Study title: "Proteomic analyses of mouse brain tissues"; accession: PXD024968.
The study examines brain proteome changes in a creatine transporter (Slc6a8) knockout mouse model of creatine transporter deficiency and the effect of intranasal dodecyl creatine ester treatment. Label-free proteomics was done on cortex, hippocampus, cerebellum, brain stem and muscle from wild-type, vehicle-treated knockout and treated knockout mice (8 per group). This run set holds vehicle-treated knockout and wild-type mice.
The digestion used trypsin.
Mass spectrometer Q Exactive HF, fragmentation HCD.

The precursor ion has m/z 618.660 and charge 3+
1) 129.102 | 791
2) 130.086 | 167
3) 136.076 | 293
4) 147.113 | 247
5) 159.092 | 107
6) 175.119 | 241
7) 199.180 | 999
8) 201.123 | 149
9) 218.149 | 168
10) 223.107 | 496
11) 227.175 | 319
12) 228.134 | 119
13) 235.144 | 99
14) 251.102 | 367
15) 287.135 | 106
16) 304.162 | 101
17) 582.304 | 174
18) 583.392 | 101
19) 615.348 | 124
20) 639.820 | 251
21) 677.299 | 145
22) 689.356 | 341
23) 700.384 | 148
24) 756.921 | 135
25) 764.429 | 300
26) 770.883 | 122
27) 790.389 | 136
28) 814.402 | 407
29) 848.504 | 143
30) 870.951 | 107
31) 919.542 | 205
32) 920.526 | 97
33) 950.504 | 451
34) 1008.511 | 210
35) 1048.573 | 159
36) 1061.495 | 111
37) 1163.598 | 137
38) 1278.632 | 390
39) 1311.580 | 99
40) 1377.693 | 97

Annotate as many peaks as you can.
147.113 -> y1 | 218.149 -> y2 | 848.504 -> y7 | 919.542 -> y8 | 1048.573 -> y9 | 1163.598 -> y10 | 582.304 -> y10++ | 1278.632 -> y11 | 639.820 -> y11++ | 1377.693 -> y12 | 689.356 -> y12++ | 770.883 -> y13++ | 814.402 -> y14++ | 870.951 -> y15++ | 227.175 -> b2 | 129.102 -> y1-H2O | 130.086 -> y1-NH3 | 201.123 -> y2-NH3 | 199.180 -> a2 | 223.107 -> int. SY-CO | 251.102 -> int. SY | 136.076 -> imm. Y

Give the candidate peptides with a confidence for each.
LLSYVDDEAFIRDVAK
Reliability: 99%

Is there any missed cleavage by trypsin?
1 in total, after R12.

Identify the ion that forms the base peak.
m/z 199.180 = a2; the first 2 residues (LL), charge 1+, minus CO.

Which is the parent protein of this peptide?
Glycogen phosphorylase, muscle form (Pygm, Q9WUB3), residues 522 to 537; number of other genes with the same peptide: 1.

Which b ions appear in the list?
b2.